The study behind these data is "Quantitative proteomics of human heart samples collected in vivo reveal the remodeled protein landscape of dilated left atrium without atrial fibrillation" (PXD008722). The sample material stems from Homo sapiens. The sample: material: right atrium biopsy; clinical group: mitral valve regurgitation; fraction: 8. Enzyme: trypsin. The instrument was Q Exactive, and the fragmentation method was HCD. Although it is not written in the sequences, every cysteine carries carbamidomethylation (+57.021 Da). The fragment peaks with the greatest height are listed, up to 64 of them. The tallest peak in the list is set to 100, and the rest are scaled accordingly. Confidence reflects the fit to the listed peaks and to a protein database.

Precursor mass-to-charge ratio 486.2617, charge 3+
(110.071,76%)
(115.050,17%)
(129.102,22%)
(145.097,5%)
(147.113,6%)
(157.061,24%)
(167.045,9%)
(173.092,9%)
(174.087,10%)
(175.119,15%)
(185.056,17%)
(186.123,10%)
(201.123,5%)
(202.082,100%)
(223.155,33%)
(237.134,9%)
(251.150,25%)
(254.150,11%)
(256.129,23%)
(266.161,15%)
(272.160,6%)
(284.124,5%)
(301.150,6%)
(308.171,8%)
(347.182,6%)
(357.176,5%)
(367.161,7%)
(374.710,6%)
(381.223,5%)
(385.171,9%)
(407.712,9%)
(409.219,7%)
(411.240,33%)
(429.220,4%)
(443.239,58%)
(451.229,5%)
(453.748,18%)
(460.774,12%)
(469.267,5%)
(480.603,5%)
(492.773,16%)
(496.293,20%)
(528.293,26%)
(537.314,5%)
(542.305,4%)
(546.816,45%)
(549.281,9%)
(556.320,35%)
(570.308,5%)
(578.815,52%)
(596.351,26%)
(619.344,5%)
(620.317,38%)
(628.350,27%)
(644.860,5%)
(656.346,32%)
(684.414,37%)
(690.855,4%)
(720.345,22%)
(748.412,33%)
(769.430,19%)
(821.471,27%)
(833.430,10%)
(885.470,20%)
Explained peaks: Imm-H = 110.071 | internal TA-CO = 145.097 | internal TA = 173.092 | a2 = 174.087 | y1 = 175.119 | b2-NH3 = 185.056 | internal VT = 201.123 | b2 = 202.082 | internal VH = 237.134 | internal VTA-H2O = 254.150 | internal HK = 266.161 | internal VTA = 272.160 | b3-NH3 = 284.124 | b3 = 301.150 | internal AVH = 308.171 | y6^2+ = 374.710 | b4-NH3 = 385.171 | internal TAVH = 409.219 | y7-CH4SO^2+ = 411.240 | y7^2+ = 443.239 | y8-CH4SO^2+ = 460.774 | y8^2+ = 492.773 | y9-CH4SO^2+ = 496.293 | y9^2+ = 528.293 | y10-CH4SO^2+ = 546.816 | y4 = 549.281 | y5-CH4SO = 556.320 | y10-NH3^2+ = 570.308 | y10^2+ = 578.815 | y11-CH4SO^2+ = 596.351 | y11-H2O^2+ = 619.344 | y5 = 620.317 | y11^2+ = 628.350 | y6-CH4SO = 684.414 | y6 = 748.412 | y7-CH4SO = 821.471 | y7 = 885.470
Proposed peptide: SNVTAVHKANIM[Oxidation]R
Match confidence: 99%
Chemical formula: C60H105N21O19S; Calculated mass: 1455.7616 Da; Precursor error: +1.1 ppm; Bonds covered: 9 of 12; Protein: Isocitrate dehydrogenase [NAD] subunit alpha, mitochondrial (IDH3A, P50213); Organism: Homo sapiens; Observed mass: 1455.763 Da; Residues whose order the peaks leave open: S1-N2, N10-M12